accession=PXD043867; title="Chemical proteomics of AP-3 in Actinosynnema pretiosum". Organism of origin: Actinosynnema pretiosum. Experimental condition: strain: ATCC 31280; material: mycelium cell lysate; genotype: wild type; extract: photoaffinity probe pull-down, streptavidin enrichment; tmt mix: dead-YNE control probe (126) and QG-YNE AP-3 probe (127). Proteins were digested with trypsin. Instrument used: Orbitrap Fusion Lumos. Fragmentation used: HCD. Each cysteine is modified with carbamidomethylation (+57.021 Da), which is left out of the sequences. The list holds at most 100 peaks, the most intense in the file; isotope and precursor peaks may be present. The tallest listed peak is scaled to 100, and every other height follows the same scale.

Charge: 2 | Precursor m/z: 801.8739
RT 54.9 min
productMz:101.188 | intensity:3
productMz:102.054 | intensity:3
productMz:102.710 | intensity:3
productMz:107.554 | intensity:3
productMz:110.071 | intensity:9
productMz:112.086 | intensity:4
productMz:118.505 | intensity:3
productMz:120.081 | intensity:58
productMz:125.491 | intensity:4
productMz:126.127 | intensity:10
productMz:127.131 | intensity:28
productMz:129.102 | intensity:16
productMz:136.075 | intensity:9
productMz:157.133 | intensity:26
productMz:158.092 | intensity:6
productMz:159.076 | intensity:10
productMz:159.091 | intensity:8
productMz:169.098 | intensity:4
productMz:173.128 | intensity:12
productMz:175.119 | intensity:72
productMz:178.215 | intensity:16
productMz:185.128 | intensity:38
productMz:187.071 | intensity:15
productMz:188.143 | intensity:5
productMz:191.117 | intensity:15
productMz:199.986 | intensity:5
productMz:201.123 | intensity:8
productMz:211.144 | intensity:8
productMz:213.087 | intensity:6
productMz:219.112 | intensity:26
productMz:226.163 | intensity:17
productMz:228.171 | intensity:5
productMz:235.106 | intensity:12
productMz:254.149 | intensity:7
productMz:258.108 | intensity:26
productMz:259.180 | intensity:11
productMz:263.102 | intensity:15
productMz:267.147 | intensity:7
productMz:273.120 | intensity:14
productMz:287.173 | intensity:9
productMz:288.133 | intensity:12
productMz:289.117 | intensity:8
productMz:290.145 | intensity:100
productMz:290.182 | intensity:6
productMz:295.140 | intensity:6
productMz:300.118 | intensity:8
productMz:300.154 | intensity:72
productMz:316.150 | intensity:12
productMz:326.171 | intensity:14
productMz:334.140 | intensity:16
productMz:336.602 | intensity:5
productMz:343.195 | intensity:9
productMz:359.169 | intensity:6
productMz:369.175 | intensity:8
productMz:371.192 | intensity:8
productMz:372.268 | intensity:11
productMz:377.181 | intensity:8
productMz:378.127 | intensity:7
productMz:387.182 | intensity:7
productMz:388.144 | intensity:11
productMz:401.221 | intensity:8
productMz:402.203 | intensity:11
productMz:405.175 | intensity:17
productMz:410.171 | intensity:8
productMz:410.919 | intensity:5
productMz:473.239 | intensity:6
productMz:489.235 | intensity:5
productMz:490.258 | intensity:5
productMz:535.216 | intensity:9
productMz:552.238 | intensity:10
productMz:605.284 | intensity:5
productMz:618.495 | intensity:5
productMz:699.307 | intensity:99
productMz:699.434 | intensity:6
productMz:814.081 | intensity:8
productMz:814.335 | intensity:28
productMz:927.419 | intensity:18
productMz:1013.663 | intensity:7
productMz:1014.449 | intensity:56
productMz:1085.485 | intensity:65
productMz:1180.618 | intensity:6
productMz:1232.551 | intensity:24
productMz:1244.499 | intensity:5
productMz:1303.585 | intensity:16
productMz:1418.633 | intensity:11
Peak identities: 175.119 -> y1, 290.145 -> y2, 405.175 -> y3, 552.238 -> y4, 699.307 -> y5, 814.335 -> y6, 927.419 -> y7, 1014.449 -> y8, 1085.485 -> y9, 1232.551 -> y10, 1303.585 -> y11, 1418.633 -> y12, 185.128 -> b2, 300.154 -> b3, 371.192 -> b4, 158.092 -> y1-NH3, 273.120 -> y2-NH3, 388.144 -> y3-NH3, 535.216 -> y4-NH3, 157.133 -> a2, 343.195 -> a4, 159.076 -> int AS, 173.128 -> int SI-CO, 187.071 -> int AD, 191.117 -> int AF-CO, 201.123 -> int SI, 219.112 -> int AF, 235.106 -> int DF-CO, 258.108 -> int ADA, 263.102 -> int DF, 316.150 -> int SID, 334.140 -> int DAF, 377.181 -> int AFAS, 378.127 -> int FDD, 410.171 -> int DFF, 112.086 -> R-NH3 immonium, 120.081 -> F immonium
Candidate: LADAFASIDFFDDR
Certainty: 99%
Calculated monoisotopic mass: 1601.7362 Da; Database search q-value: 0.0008; From protein: ATP/GTP-binding protein (KCV87_18230, A0AA45L1N9); Protein's organism: Actinosynnema pretiosum; Order not fixed by the main ion series: L1-A2